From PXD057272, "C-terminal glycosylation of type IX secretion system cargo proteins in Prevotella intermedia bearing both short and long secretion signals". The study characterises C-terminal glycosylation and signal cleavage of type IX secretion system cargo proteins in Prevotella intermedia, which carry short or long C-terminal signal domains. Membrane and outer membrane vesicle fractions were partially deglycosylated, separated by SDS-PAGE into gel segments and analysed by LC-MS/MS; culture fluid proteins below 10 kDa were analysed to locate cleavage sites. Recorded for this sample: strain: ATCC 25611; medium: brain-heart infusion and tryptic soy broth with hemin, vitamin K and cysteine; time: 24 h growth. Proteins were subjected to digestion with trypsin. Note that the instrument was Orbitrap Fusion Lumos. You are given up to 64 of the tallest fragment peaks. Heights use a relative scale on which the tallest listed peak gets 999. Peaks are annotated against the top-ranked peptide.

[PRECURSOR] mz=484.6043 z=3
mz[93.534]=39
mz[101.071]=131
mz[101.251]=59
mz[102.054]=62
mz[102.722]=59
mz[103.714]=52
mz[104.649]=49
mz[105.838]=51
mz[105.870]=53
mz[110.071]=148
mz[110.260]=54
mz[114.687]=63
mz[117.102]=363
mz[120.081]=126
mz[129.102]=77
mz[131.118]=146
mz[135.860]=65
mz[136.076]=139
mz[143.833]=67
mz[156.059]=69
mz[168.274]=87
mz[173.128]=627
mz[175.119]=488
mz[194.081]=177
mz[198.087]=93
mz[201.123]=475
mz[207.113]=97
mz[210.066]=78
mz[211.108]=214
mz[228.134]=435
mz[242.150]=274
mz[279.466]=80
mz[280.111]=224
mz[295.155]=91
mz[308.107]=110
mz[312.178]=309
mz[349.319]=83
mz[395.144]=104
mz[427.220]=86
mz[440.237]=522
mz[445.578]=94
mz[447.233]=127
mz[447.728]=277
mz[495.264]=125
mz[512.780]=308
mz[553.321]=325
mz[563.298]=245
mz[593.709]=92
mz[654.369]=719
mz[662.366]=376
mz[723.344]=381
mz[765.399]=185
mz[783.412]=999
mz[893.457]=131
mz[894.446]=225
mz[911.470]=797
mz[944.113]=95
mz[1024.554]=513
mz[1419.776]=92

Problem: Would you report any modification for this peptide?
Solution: None to report.

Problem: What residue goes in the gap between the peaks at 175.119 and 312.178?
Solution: Here the gap is 137.059, a match for histidine (H) with its residue mass of 137.059.

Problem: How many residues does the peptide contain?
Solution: Peptide length = 12 residues.

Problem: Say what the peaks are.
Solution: 175.119 = y1+; 312.178 = y2+; 440.237 = y3+; 553.321 = y4+; 654.369 = y5+; 783.412 = y6+; 911.470 = y7+; 1024.554 = y8+; 512.780 = y8++; 228.134 = b2+; 295.155 = y2-NH3+; 765.399 = y6-H2O+; 893.457 = y7-H2O+; 894.446 = y7-NH3+; 447.233 = y7-H2O++; 447.728 = y7-NH3++; 211.108 = b2-NH3+; 173.128 = SI-CO internal; 201.123 = SI internal; 242.150 = LQ internal; 101.071 = Q immonium; 102.054 = E immonium; 110.071 = H immonium

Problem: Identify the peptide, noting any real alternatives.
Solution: VQSILQETIQHR (almost certain)

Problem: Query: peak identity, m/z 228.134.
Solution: m/z 228.134 represents b2+, namely the first 2 residues (VQ), charge 1+.